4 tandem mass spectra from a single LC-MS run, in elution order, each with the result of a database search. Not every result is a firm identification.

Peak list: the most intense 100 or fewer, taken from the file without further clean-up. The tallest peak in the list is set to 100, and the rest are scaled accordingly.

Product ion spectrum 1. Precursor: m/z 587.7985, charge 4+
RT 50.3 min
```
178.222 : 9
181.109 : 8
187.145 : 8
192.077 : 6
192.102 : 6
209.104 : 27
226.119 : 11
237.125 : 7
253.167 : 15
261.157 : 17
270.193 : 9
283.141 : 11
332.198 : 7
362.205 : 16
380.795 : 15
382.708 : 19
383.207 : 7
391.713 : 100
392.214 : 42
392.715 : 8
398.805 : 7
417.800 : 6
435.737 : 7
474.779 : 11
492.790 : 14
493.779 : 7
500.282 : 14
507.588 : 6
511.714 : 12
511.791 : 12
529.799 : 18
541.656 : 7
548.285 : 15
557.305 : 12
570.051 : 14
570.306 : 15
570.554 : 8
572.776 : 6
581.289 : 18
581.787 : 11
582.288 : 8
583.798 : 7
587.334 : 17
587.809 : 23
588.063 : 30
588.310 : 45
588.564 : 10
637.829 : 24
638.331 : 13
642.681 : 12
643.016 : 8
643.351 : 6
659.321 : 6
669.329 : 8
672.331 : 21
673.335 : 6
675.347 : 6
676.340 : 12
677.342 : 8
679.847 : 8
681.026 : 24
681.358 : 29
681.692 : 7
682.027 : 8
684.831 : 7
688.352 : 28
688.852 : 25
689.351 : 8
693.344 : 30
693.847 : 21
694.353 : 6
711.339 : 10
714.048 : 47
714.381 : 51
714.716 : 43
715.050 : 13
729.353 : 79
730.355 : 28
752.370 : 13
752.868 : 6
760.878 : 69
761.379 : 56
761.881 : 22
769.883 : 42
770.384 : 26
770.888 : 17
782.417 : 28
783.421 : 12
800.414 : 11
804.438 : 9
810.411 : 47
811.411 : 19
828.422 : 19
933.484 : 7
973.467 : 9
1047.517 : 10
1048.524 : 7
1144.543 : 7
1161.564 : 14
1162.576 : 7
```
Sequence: LRTEGDGVYT[Dehydrated]LNNEKQWTNK
Posterior probability: 40%
Runners-up: something else - 60%
Measured neutral mass: 2347.165 Da
Fragment assignments: 253.167 b2-NH3, 261.157 y2, 270.193 b2, 362.205 y3, 500.282 b4, 507.588 y12^3, 548.285 y4, 557.305 b5, 572.776 y9-NH3^2, 581.289 y9^2, 581.787 y9^2 iso1, 582.288 y9^2 iso2, 637.829 y10^2, 638.331 y10^2 iso1, 659.321 y5-NH3, 672.331 b6, 673.335 b6 iso1, 676.340 y5, 677.342 y5 iso1, 711.339 b7-H2O, 729.353 b7, 730.355 b7 iso1, 752.370 y12-NH3^2, 752.868 y12-NH3^2 iso1, 760.878 y12^2, 761.379 y12^2 iso1, 761.881 y12^2 iso2, 804.438 y6, 810.411 y13^2, 828.422 b8, 933.484 y7, 973.467 b9-H2O, 1047.517 y8, 1048.524 y8 iso1, 1144.543 y9-NH3, 1161.564 y9, 1162.576 y9 iso1

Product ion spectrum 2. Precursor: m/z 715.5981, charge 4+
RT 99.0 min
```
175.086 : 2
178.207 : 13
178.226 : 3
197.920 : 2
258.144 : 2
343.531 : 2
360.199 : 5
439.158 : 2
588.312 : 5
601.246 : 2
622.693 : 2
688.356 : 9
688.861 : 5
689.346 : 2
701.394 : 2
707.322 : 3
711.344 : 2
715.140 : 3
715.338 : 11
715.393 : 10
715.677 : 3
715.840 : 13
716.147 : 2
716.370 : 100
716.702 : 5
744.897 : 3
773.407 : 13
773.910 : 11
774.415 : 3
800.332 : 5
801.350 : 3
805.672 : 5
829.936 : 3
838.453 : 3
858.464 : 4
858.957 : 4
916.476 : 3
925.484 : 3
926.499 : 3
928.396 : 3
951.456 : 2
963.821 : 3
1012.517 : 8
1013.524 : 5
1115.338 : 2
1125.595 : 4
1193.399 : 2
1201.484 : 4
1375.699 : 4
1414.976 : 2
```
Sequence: NW[Oxidation]RDPDQTDGLGLSYLSSHIANVER
Posterior probability: 60%
Runners-up: NWRDP[Oxidation]DQTDGLGLSYLSSHIANVER - 10%; something else - 30%
The fragments leave the site open.
Measured neutral mass: 2858.363 Da
Fragment assignments (top candidate): 258.144 int GLS, 588.312 y5, 601.246 b10^2, 688.356 y12^2, 688.861 y12^2 iso1, 701.394 y6, 711.344 parent-NH3^4, 744.897 y13^2, 773.407 y14^2, 773.910 y14^2 iso1, 774.415 y14^2 iso2, 800.332 b6, 829.936 y15^2, 838.453 y7, 858.464 y16^2, 925.484 y8, 928.396 b7, 1012.517 y9, 1013.524 y9 iso1, 1125.595 y10, 1201.484 b10, 1375.699 y12

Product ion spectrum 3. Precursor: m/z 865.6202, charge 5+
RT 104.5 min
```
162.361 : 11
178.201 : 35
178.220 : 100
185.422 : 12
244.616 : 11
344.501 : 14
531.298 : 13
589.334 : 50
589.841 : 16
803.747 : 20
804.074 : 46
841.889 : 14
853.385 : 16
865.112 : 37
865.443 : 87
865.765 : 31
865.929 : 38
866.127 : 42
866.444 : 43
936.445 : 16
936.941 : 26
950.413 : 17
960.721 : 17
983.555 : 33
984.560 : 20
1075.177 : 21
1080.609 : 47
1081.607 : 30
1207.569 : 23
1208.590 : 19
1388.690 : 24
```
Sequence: VGPNSVQC[Carbamidomethyl]YHFGLSPDLPTC[Carbamidomethyl]KEQVQSC[Carbamidomethyl]GPPPELLNGNVK with an M+1 precursor
Posterior probability: 60%
Runners-up: something else - 40%
Measured neutral mass: 4323.065 Da (M+1 peak)
Fragment assignments: 589.334 y11^2, 589.841 y11^2 iso1, 936.445 b17^2, 936.941 b17^2 iso1, 983.555 y9, 984.560 y9 iso1, 1080.609 y10, 1081.607 y10 iso1

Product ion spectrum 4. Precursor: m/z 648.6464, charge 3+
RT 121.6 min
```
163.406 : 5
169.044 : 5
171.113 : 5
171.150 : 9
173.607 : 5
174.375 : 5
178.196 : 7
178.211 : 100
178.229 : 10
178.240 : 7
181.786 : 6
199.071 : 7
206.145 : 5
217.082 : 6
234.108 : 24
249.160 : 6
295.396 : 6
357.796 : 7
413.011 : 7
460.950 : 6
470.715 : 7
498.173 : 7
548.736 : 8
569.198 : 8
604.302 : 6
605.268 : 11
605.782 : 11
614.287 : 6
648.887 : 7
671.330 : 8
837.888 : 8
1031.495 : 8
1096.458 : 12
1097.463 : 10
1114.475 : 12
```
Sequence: C[Pyro-carbamidomethyl]AGPEAMKGQTLLAVAESQ
Posterior probability: 35%
Runners-up: something else - 65%
Measured neutral mass: 1942.917 Da
Fragment assignments: 217.082 y2-NH3, 234.108 y2, 498.173 b5, 548.736 b11-H2O^2, 569.198 b6, 604.302 y6, 605.268 b12-H2O^2, 605.782 b12-NH3^2, 614.287 b12^2, 1096.458 b11-H2O, 1097.463 b11-H2O iso1, 1114.475 b11

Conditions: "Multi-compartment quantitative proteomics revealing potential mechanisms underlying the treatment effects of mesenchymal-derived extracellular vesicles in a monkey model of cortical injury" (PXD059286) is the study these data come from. Species: Macaca mulatta. Aged female rhesus monkeys received a cortical injury to the hand area of primary motor cortex and were given intravenous vehicle (PBS) or mesenchymal stromal cell-derived extracellular vesicles; brain tissue, CSF and plasma proteomes were profiled over time. These runs are depleted plasma collected 14 days after injury, before the second infusion, from six monkeys. High Select depletion of abundant plasma proteins, detergent-cocktail extraction, precipitation and on-pellet trypsin digestion (SEPOD); nano-LC on 65 cm CSH C18 column, 180 min gradient, Orbitrap Fusion Lumos DDA, 240k MS1, HCD MS2 in Orbitrap. Recorded for this sample: material: depleted plasma; health: cortical injury of primary motor cortex; time: 14 days after injury (before second infusion). enzyme=trypsin. Run on Orbitrap Fusion Lumos, fragmented with HCD.